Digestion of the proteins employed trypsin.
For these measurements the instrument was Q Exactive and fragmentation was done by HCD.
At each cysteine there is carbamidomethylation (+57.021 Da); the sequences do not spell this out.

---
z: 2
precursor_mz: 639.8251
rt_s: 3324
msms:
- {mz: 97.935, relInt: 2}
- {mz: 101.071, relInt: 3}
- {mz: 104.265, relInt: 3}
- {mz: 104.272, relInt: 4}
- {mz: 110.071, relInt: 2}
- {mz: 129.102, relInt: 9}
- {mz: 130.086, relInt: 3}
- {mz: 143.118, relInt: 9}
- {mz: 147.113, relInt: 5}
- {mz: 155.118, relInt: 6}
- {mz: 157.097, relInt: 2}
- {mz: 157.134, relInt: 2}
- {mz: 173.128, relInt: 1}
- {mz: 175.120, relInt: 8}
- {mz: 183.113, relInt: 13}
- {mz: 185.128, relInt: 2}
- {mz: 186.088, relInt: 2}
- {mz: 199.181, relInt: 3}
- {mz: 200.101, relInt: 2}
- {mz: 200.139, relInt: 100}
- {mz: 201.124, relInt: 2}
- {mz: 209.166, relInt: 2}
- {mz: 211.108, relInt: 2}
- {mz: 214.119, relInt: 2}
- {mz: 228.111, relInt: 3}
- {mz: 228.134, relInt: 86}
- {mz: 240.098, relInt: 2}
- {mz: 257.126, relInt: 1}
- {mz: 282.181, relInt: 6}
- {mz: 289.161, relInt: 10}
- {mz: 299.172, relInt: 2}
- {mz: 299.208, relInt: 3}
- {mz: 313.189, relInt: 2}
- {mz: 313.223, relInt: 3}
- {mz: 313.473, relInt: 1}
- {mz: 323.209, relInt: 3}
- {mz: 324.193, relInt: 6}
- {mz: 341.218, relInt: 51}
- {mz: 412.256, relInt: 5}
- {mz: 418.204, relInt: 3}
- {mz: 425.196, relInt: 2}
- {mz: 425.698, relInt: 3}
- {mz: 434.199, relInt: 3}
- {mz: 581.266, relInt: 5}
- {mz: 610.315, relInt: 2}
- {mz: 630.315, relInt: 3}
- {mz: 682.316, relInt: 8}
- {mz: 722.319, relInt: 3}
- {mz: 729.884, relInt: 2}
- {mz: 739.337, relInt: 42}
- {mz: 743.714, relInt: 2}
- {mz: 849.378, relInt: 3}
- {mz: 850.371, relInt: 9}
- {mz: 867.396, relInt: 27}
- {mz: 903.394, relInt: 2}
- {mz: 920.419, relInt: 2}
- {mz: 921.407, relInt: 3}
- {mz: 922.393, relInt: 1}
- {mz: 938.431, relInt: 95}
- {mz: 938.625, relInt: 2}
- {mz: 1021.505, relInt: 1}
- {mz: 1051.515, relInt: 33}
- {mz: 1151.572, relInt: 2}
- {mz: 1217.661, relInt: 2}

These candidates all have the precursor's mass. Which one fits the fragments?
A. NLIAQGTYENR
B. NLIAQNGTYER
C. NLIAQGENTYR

A.

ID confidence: 99%
Annotation: y1 175.120 | y2 289.161 | y3 418.204 | y4 581.266 | y5 682.316 | y6 739.337 | y7 867.396 | y7^2+ 434.199 | y8 938.431 | y9 1051.515 | b2 228.134 | b3 341.218 | b4 412.256 | y7-H2O 849.378 | y7-NH3 850.371 | y7-H2O^2+ 425.196 | y8-H2O 920.419 | y8-NH3 921.407 | b2-NH3 211.108 | b3-H2O 323.209 | b3-NH3 324.193 | a2 200.139 | a3 313.223 | IA-CO internal 157.134 | IA internal 185.128 | QG internal 186.088 | AQG internal 257.126 | IAQ internal 313.189 | immonium Q 101.071